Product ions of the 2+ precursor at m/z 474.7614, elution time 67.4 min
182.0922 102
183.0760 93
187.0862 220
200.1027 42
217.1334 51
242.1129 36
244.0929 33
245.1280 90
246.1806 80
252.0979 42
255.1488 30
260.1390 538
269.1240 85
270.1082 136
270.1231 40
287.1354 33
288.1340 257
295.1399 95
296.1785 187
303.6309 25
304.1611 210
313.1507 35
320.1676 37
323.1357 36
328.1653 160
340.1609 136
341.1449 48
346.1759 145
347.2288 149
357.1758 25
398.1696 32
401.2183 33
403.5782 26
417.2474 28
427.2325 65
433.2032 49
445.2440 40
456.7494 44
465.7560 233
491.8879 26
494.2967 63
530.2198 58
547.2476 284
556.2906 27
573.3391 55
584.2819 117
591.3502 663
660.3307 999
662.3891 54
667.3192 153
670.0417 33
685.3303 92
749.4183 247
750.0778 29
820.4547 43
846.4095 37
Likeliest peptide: QASAPFTVK (confidence 0.99)
Modified residues: none
Error: +0.6 ppm
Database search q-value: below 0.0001
From protein: Thiol:disulfide interchange protein DsbD (dsbD, Q8KDH5)
Organism: Chlorobaculum tepidum
Stretches of unproven order: V8-K9
Peak identities: b2-18 at 182.0922, b2-17 at 183.0760, b2 at 200.1027, y2 at 246.1806, b3-18 at 269.1240, b3-17 at 270.1082, b3 at 287.1354, y5(2+) at 296.1785, int. PFT-18 at 328.1653, b4-18 at 340.1609, b4-17 at 341.1449, int. PFT at 346.1759, y3 at 347.2288, int. PFTV at 445.2440, prec-18(2+) at 465.7560, y4 at 494.2967, y5-18 at 573.3391, b6-18 at 584.2819, y5 at 591.3502, y6 at 662.3891, b7-18 at 685.3303, y7 at 749.4183, y8 at 820.4547
Probable co-eluting peptide: TWLNEER, 2+, precursor 474.23. Ions: b2 at 288.1340, y2 at 304.1611, b3 at 401.2183, y3 at 433.2032, y4 at 547.2476, y5 at 660.3307, y6 at 846.4095

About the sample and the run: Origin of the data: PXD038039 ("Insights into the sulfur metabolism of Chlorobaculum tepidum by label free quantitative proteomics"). The sample derives from Chlorobaculum tepidum TLS. Enzyme: trypsin. Fragmentation = HCD.